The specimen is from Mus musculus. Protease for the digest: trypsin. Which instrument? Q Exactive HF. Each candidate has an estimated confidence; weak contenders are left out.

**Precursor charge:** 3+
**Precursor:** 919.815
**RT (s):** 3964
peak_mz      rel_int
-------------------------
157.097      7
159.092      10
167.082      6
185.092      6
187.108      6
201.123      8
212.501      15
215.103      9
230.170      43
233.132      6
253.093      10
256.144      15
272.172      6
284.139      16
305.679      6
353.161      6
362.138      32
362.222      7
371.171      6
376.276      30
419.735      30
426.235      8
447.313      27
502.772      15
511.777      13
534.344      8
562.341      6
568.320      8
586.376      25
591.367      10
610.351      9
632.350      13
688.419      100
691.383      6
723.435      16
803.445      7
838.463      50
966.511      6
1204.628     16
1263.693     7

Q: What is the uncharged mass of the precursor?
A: Neutral mass: 2756.423 Da; formula: (m/z − 1.00728) × 3.

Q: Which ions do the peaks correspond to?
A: 376.276: y1; 447.313: y2; 534.344: y3; 591.367: y4; 688.419: y5; 803.445: y6; 966.511: y7; 586.376: b3; 723.435: b4; 362.222: b4(2+); 838.463: b5; 419.735: b5(2+); 511.777: b7(2+); 568.320: b8(2+); 1263.693: b9; 632.350: b9(2+); 502.772: b7-H2O(2+); 201.123: a2; 157.097: PS-CO internal; 167.082: PS-H2O internal; 185.092: PS internal; 253.093: HD internal; 256.144: PW-CO internal; 284.139: PW internal; 353.161: PWS-H2O internal; 371.171: PWS internal; 426.235: PSLQ internal; 610.351: K[TMT6plex]HD internal; 159.092: imm(W); 230.170: whole tag

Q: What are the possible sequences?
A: DIK[TMT6plex]HDPSLQPWSASYDPGSAK[TMT6plex] (prob. 99%)

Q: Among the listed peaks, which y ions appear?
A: y1, y2, y3, y4, y5, y6 and y7.